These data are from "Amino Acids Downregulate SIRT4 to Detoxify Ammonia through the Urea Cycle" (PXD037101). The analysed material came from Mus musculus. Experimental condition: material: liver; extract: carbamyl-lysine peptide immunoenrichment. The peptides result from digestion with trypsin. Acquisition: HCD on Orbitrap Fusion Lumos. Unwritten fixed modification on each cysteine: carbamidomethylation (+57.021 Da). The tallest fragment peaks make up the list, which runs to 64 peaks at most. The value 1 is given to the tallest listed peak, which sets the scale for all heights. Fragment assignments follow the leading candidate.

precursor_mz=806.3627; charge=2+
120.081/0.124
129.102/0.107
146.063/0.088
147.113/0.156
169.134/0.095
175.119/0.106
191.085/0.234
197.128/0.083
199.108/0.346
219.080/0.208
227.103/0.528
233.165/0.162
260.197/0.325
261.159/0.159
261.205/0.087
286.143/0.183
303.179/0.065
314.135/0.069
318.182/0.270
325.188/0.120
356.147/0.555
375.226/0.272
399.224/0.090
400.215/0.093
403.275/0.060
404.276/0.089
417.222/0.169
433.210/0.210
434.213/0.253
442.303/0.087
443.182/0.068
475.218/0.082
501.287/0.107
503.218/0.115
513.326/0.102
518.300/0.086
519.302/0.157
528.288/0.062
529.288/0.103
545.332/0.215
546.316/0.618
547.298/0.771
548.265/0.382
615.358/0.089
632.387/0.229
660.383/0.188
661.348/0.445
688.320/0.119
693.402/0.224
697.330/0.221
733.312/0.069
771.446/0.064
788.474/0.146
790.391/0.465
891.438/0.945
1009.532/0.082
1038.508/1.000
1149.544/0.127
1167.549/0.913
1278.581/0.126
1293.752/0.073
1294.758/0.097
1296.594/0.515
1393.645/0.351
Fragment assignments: y1+ +R at 175.119; y2+ +Q at 303.179; y3+ +N at 417.222; y4+ +M at 548.265; y5+ +I at 661.348; y6+ +E at 790.391; y7+ +T at 891.438; y8+ +F at 1038.508; y9+ +E at 1167.549; y10+ +E at 1296.594; y11+ +P at 1393.645; y11++ at 697.330; b2+ +MS at 219.080; y9-H2O+ at 1149.544; y10-H2O+ at 1278.581; y11-H2O++ at 688.320; a2+ at 191.085; internal PE-CO at 199.108; internal PE at 227.103; internal SPE at 314.135; internal PEE at 356.147; internal SPEE at 443.182; internal PEEF at 503.218; internal PEEFTE at 733.312; immonium F at 120.081
Interpretation: MSPEEFTEIMNQR
Conf.: confident
Mods: none
Molecular formula: C67H106N18O24S2
Error: +2.5 ppm
Order not shown by the fragments: M1-S2